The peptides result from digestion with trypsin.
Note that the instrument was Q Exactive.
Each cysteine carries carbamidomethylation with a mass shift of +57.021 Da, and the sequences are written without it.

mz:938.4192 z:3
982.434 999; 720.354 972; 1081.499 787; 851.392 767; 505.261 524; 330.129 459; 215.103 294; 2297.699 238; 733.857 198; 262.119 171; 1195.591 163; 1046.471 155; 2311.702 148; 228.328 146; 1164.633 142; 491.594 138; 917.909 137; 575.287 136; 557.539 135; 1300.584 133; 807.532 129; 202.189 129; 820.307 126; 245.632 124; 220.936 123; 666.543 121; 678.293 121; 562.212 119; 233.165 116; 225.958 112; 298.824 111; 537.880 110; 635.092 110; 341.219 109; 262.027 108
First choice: DVDADGSGHIDFNEFLVMMSQTQEK
Probability: 90%
Chemical formula: C119H181N31O44S2 | Monoisotopic mass: 2812.2320 Da | Mass error: +1.3 ppm | Matched intensity: 58% | Backbone bonds with an ion: 7 of 24 | Observed mass: 2812.236 Da
Fragment matches:
y4: 505.261
y6: 720.354
y7: 851.392
y8: 982.434
y9: 1081.499
b2: 215.103
b3: 330.129
FN internal: 262.119